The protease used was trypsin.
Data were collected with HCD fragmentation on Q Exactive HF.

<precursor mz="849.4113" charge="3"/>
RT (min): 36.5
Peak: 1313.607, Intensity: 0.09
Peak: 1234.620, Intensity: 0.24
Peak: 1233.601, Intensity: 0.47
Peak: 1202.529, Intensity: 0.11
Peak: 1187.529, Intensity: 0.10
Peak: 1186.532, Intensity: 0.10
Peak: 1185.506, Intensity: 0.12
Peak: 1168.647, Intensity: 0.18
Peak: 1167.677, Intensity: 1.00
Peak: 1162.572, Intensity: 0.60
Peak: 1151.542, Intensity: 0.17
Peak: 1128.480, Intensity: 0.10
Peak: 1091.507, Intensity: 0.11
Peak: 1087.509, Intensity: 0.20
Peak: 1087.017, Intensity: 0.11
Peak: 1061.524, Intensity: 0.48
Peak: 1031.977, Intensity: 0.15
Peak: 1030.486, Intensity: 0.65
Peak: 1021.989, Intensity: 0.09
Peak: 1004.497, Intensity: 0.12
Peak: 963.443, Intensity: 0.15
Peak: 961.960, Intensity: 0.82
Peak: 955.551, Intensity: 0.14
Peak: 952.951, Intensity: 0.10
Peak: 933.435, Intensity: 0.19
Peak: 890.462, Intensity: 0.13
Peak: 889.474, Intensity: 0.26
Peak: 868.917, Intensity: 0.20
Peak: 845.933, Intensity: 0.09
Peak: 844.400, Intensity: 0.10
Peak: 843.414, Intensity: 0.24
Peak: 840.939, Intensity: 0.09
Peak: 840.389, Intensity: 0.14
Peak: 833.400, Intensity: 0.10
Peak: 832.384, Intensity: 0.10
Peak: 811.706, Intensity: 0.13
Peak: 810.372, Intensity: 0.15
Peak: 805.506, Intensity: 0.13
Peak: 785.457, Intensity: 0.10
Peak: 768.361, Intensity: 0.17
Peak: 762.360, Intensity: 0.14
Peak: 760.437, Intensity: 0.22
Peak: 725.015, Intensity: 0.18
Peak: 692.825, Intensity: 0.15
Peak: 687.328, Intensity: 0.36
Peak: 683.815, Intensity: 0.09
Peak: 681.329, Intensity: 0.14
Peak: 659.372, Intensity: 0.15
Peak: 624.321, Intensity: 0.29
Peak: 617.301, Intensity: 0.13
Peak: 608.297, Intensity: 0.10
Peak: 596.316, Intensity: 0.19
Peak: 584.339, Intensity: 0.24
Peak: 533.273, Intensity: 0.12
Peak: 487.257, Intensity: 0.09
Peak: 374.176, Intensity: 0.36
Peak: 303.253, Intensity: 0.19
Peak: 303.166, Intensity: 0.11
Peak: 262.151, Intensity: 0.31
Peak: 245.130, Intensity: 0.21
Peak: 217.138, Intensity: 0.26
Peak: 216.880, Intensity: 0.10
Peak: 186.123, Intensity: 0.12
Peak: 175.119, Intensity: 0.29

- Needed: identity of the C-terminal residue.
  That is arginine (R).

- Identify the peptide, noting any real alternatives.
  LMELHGEGSSSGKATGDETGAKVER
Est. probability: 99%

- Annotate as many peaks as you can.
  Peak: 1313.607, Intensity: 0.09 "b13"
Peak: 1234.620, Intensity: 0.24 "?"
Peak: 1233.601, Intensity: 0.47 "y12"
Peak: 1202.529, Intensity: 0.11 "?"
Peak: 1187.529, Intensity: 0.10 "?"
Peak: 1186.532, Intensity: 0.10 "b24^2"
Peak: 1185.506, Intensity: 0.12 "b12"
Peak: 1168.647, Intensity: 0.18 "?"
Peak: 1167.677, Intensity: 1.00 "?"
Peak: 1162.572, Intensity: 0.60 "y11"
Peak: 1151.542, Intensity: 0.17 "y23^2"
Peak: 1128.480, Intensity: 0.10 "b11"
Peak: 1091.507, Intensity: 0.11 "?"
Peak: 1087.509, Intensity: 0.20 "y22^2 M+1"
Peak: 1087.017, Intensity: 0.11 "y22^2"
Peak: 1061.524, Intensity: 0.48 "y10"
Peak: 1031.977, Intensity: 0.15 "?"
Peak: 1030.486, Intensity: 0.65 "y21^2"
Peak: 1021.989, Intensity: 0.09 "y21-NH3^2"
Peak: 1004.497, Intensity: 0.12 "y9"
Peak: 963.443, Intensity: 0.15 "?"
Peak: 961.960, Intensity: 0.82 "y20^2"
Peak: 955.551, Intensity: 0.14 "?"
Peak: 952.951, Intensity: 0.10 "y20-H2O^2"
Peak: 933.435, Intensity: 0.19 "y19^2"
Peak: 890.462, Intensity: 0.13 "?"
Peak: 889.474, Intensity: 0.26 "y8"
Peak: 868.917, Intensity: 0.20 "y18^2"
Peak: 845.933, Intensity: 0.09 "?"
Peak: 844.400, Intensity: 0.10 "?"
Peak: 843.414, Intensity: 0.24 "precursor-H2O^3"
Peak: 840.939, Intensity: 0.09 "?"
Peak: 840.389, Intensity: 0.14 "?"
Peak: 833.400, Intensity: 0.10 "?"
Peak: 832.384, Intensity: 0.10 "?"
Peak: 811.706, Intensity: 0.13 "y24^3"
Peak: 810.372, Intensity: 0.15 "b7"
Peak: 805.506, Intensity: 0.13 "?"
Peak: 785.457, Intensity: 0.10 "?"
Peak: 768.361, Intensity: 0.17 "?"
Peak: 762.360, Intensity: 0.14 "?"
Peak: 760.437, Intensity: 0.22 "y7"
Peak: 725.015, Intensity: 0.18 "y22^3"
Peak: 692.825, Intensity: 0.15 "b14^2"
Peak: 687.328, Intensity: 0.36 "?"
Peak: 683.815, Intensity: 0.09 "b14-H2O^2"
Peak: 681.329, Intensity: 0.14 "b6"
Peak: 659.372, Intensity: 0.15 "y6"
Peak: 624.321, Intensity: 0.29 "b5"
Peak: 617.301, Intensity: 0.13 "y12^2"
Peak: 608.297, Intensity: 0.10 "y12-H2O^2"
Peak: 596.316, Intensity: 0.19 "a5"
Peak: 584.339, Intensity: 0.24 "y5-H2O"
Peak: 533.273, Intensity: 0.12 "?"
Peak: 487.257, Intensity: 0.09 "b4"
Peak: 374.176, Intensity: 0.36 "b3"
Peak: 303.253, Intensity: 0.19 "?"
Peak: 303.166, Intensity: 0.11 "?"
Peak: 262.151, Intensity: 0.31 "?"
Peak: 245.130, Intensity: 0.21 "b2"
Peak: 217.138, Intensity: 0.26 "a2"
Peak: 216.880, Intensity: 0.10 "?"
Peak: 186.123, Intensity: 0.12 "internal GK"
Peak: 175.119, Intensity: 0.29 "y1"